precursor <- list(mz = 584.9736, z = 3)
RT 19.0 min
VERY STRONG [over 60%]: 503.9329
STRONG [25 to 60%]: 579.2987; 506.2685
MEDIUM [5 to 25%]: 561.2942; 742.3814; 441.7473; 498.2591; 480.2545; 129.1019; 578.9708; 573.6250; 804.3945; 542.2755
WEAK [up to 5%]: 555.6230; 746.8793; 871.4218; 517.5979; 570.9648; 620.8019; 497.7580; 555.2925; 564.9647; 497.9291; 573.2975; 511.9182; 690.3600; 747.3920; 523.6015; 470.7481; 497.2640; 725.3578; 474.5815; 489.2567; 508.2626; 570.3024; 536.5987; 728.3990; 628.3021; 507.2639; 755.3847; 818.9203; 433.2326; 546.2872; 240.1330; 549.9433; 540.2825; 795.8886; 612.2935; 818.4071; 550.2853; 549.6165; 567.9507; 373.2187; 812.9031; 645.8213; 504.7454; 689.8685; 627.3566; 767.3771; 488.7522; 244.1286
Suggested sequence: KDLRNDEHTRRELA (very strong, 99%)
Mods: none
Chemical formula: C71H121N27O25
Mass error: -2.1 ppm
Intensity explained: 67%
Protein match: Transforming protein RhoA (RHOA, P61586)
Location: 119-132
Species: Homo sapiens
Residues the ladder does not order: L3-R4, T9-A14
Annotation: 244.1286: b2, 373.2187: y6^2, 433.2326: y7-NH3^2, 441.7473: y7^2, 497.2640: y8-H2O^2, 497.7580: y8-NH3^2, 503.9329: y12^3, 504.7454: b8^2, 506.2685: y8^2, 542.2755: y13^3, 578.9708: prec-H2O^3, 579.2987: prec-NH3^3, 612.2935: y10-NH3^2, 620.8019: y10^2, 627.3566: b5, 725.3578: b6-NH3, 728.3990: y6-NH3, 742.3814: b6, 746.8793: y12-NH3^2, 767.3771: b12-NH3^2, 804.3945: y13-NH3^2, 812.9031: y13^2, 871.4218: b7

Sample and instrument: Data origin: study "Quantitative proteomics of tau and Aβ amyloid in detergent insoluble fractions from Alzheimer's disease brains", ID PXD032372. Source species: Homo sapiens. Sample details: material: frontal cortex; clinical group: Alzheimer's disease. Enzymatic digestion was performed using Lys-N. Spectra were acquired by HCD fragmentation; the instrument was Orbitrap Eclipse.